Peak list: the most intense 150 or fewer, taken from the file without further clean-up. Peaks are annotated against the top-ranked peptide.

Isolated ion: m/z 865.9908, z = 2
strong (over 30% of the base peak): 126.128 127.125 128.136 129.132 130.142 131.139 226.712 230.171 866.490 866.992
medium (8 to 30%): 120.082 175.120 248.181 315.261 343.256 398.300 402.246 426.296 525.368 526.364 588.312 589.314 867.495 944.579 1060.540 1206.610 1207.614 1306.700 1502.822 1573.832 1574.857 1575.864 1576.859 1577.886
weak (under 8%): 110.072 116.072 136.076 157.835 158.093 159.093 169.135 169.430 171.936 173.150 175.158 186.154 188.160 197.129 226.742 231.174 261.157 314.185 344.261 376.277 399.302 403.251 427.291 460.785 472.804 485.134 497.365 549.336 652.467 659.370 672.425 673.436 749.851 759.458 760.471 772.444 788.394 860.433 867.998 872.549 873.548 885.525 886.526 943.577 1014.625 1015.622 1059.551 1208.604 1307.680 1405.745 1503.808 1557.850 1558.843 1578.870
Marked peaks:
120.082	immonium F
126.128	reporter
127.125	reporter
128.136	reporter
129.132	reporter
130.142	reporter
131.139	reporter
158.093	y1-NH3+
175.120	y1+
230.171	tag ion
231.174	tag ion iso1
314.185	y3-NH3+
398.300	a2+
399.302	a2+ iso1
402.246	y4+
403.251	y4+ iso1
426.296	b2+
497.365	a3+
525.368	b3+
526.364	b3+ iso1
588.312	y6+
589.314	y6+ iso1
672.425	b4+
759.458	b5+
788.394	y8+
872.549	b6+
873.548	b6+ iso1
943.577	b7+
1014.625	b8+
1059.551	y11+
1206.610	y12+
Call: [TMT6plex]-PVVFSLAAEGEAGVR
Match confidence: 0.90
Chemical formula: C75[13C]4H128N19[15N]O23
Calculated mass: 1729.9566 Da
Precursor mass error: +6.0 ppm
Bond coverage: 10 of 14
Residues whose order the peaks leave open: P1-V2, G10-E11, A12-V14

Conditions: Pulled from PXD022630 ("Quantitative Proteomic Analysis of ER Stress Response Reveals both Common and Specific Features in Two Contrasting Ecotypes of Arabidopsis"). The sample material stems from Arabidopsis thaliana. Recorded for this sample: material: whole seedlings. Enzyme used for proteolysis: trypsin. Acquisition: HCD on Q Exactive.